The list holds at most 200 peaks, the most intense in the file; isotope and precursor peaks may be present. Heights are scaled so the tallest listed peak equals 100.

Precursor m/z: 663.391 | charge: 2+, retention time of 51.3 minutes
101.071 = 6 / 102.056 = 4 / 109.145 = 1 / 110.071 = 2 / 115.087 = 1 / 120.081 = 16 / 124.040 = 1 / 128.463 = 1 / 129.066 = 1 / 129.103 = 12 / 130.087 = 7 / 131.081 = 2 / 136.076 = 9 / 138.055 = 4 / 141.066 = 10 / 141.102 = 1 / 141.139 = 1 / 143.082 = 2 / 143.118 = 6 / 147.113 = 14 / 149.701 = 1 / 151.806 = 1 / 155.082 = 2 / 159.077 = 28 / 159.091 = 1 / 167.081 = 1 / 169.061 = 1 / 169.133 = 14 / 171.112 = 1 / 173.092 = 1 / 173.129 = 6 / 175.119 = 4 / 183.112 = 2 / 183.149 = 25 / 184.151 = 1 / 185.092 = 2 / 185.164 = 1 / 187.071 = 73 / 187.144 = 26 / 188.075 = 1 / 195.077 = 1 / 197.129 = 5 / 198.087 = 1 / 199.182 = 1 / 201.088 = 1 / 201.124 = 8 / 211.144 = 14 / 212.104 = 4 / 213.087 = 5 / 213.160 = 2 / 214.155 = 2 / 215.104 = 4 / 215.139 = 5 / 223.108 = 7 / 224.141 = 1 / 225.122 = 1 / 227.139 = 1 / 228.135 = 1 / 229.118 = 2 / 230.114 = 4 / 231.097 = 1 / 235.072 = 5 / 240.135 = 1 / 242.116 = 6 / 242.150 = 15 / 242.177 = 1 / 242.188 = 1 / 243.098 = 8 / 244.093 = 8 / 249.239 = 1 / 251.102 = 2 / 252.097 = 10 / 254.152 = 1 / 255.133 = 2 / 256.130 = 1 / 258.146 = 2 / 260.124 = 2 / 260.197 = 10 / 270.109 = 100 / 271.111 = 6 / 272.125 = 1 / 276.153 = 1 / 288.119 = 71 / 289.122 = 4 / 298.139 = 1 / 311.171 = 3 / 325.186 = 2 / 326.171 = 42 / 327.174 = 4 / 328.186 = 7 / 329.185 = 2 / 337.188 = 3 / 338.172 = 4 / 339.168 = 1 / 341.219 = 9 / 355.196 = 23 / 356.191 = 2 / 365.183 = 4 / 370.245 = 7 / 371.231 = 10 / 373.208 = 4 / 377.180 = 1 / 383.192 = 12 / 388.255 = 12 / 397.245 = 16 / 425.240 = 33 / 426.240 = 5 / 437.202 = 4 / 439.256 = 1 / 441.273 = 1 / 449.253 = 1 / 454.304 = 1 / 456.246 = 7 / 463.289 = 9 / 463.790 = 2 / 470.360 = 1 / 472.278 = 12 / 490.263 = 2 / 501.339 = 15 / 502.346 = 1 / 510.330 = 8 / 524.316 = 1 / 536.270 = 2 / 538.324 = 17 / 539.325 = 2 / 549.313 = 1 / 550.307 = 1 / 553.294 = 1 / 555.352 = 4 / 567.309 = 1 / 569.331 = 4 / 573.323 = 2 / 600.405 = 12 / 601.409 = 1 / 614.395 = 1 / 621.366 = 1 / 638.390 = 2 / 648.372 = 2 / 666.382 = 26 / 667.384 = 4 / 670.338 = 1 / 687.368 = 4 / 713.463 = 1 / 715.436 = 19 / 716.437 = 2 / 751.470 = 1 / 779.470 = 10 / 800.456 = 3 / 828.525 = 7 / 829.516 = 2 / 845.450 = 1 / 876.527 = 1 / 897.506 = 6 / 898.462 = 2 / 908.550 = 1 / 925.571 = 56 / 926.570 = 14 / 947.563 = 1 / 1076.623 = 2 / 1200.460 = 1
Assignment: GETIPLDVLQIK
Probability correct: 99%
Lower-ranked matches: none
PTMs: none
Intensity explained: 71%
From protein: Acylglycerol kinase, mitochondrial (AGK, A0ABI7YVQ5)
Protein positions: 185-196
Measured neutral mass: 1324.767 Da
Order not fixed by the main ion series: G1-E2
Fragment matches: 270.11 is b3-H2O | 187.07 is b2 | 288.12 is b3 | 925.57 is y8 | 326.17 is int(PLD) | 425.24 is int(PLDV) | 159.08 is a2 | 666.38 is int(PLDVLQ) | 187.14 is int(TI-CO) | 183.15 is int(IP-CO) | 715.44 is y6 | 538.32 is int(PLDVL) | 501.34 is y4 | 242.15 is int(LQ) | 147.11 is y1 | 211.14 is int(IP) | 926.57 is y8 iso1 | 388.26 is y3 | 600.41 is y5 | 129.10 is y1-H2O | 383.19 is b4-H2O | 260.20 is y2 | 371.23 is y3-NH3 | 463.29 is y8²⁺ | 341.22 is int(VLQ) | 201.12 is int(LD-CO) | 328.19 is int(LDV) | 370.25 is y3-H2O | 130.09 is y1-NH3 | 828.53 is y7 | 456.25 is int(DVLQ) | 271.11 is b3-H2O iso1 | 101.07 is immonium Q | 197.13 is int(TI-H2O) | 215.14 is int(TI) | 213.09 is int(ET-H2O) | 426.24 is int(PLDV) iso1 | 667.38 is int(PLDVLQ) iso1 | 102.06 is immonium E | 215.10 is int(DV) | 327.17 is int(PLD) iso1 | 289.12 is b3 iso1 | 213.16 is int(VL) | 716.44 is y6 iso1 | 539.33 is int(PLDVL) iso1 | 214.16 is int(LQ-CO) | 463.79 is y8²⁺ iso1 | 229.12 is int(LD) | 260.12 is a3 | 185.16 is int(VL-CO) | 439.26 is int(IPLD) | 188.08 is b2 iso1 | 169.06 is b2-H2O | 502.35 is y4 iso1 | 454.30 is int(VLQI) | 908.55 is y8-NH3 | 231.10 is int(ET) | 184.15 is int(IP-CO) iso1 | 441.27 is int(LDVL) | 601.41 is y5 iso1 | 242.19 is y2-H2O

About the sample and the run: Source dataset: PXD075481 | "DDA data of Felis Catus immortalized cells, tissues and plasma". Sampled organism(s): Felis catus. Digestion enzyme: trypsin. Instrument = Q Exactive HF; fragmentation = HCD.